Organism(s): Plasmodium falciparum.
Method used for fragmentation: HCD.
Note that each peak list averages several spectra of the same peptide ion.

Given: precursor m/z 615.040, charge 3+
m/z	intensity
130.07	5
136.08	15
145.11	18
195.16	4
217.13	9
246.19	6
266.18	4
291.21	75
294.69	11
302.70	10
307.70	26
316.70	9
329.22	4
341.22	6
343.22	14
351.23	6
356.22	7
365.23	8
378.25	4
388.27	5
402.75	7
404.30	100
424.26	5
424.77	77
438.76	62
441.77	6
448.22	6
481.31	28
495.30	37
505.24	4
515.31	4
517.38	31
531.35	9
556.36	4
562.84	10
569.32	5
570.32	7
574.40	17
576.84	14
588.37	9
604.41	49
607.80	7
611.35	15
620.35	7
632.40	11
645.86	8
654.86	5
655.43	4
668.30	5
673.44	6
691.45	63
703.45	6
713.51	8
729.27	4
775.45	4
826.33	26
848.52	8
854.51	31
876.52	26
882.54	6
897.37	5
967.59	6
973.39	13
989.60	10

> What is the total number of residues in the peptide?
12 residues long.

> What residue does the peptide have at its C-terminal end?
Lysine, K.

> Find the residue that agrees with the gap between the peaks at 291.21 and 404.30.
A residue mass of 113.08, that of leucine or isoleucine (L/I), matches the observed gap of 113.09.

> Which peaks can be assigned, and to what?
[(404.30, "y2"), (291.21, "y1"), (691.45, "y5"), (438.76, "b5(2+)"), (604.41, "y4"), (495.30, "b6(2+)"), (517.38, "y3"), (854.51, "y6"), (876.52, "b5"), (307.70, "b3-18(2+)"), (145.11, "cleaved tag"), (136.08, "Y immonium"), (611.35, "b8-18(2+)"), (576.84, "b7(2+)"), (632.40, "b3"), (989.60, "b6"), (531.35, "b2"), (316.70, "b3(2+)"), (848.52, "a5"), (365.23, "b4(2+)"), (356.22, "b4-18(2+)"), (620.35, "b8(2+)"), (967.59, "y7"), (673.44, "y5-18"), (654.86, "b9-18(2+)"), (266.18, "b2(2+)")]

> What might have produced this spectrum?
{"[+144.1021]-K[+144.1021]NTPFLYSSLLK[+144.1021]": "99%"}

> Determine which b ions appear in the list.
b2, b3, b4, b5, b6, b7 and b8.

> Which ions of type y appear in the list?
y1, y2, y3, y4, y5, y6 and y7.